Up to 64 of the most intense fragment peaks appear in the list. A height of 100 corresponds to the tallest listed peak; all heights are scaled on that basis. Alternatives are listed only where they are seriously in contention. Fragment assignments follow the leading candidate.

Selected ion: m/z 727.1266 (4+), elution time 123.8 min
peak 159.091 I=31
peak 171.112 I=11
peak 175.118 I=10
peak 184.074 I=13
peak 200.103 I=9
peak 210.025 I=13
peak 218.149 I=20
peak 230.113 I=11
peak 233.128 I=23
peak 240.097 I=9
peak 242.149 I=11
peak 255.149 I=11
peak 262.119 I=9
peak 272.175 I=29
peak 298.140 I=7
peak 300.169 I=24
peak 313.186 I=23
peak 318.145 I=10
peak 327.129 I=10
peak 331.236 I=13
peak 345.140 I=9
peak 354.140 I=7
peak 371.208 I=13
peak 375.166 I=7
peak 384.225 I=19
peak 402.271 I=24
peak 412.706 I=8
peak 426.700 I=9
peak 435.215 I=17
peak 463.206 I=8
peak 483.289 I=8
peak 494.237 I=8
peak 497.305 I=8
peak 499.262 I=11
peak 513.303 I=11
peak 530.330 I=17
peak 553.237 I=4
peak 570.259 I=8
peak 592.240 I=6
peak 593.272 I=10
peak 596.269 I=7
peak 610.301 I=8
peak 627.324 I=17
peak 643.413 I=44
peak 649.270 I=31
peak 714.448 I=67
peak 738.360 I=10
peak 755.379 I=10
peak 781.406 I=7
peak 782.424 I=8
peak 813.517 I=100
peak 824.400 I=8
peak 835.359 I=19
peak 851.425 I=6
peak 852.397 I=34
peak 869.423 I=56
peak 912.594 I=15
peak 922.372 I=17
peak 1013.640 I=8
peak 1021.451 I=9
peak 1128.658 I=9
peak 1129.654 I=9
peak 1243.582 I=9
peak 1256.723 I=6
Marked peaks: imm W (159.091), internal VA (171.112), internal AQ (200.103), y(2) (218.149), internal TQ (230.113), internal LQ (242.149), internal GGF (262.119), a(2) (272.175), b(2) (300.169), internal LAQ (313.186), internal PYG (318.145), internal TQD-H2O (327.129), y(3) (331.236), internal TQD (345.140), b(3) (371.208), internal NPY (375.166), internal ALQA (384.225), y(4) (402.271), b(4) (499.262), y(5)-NH3 (513.303), y(5) (530.330), internal PYGGFA (593.272), b(5)-NH3 (610.301), b(5) (627.324), y(6) (643.413), y(7) (714.448), b(6)-NH3 (738.360), b(6) (755.379), y(8) (813.517), b(7)-H2O (851.425), b(7)-NH3 (852.397), b(7) (869.423), y(9) (912.594), y(10) (1013.640), y(11) (1128.658), y(11) isotope (1129.654), b(11) (1243.582), y(12) (1256.723)
Proposed sequence: WLAQQQNPYGGFASTQDTVVALQALAK, high
Mods: none | Calculated mass: 2904.4770 Da | Precursor error: +0.1 ppm | Matched intensity: 72% | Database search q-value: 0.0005 | Order taken from the database: W1-L2, P8-G11, F12-T15, A26-K27

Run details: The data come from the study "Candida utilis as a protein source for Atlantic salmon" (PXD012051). The specimen is from Salmo salar. Digestion was done with trypsin. Which instrument? Q Exactive.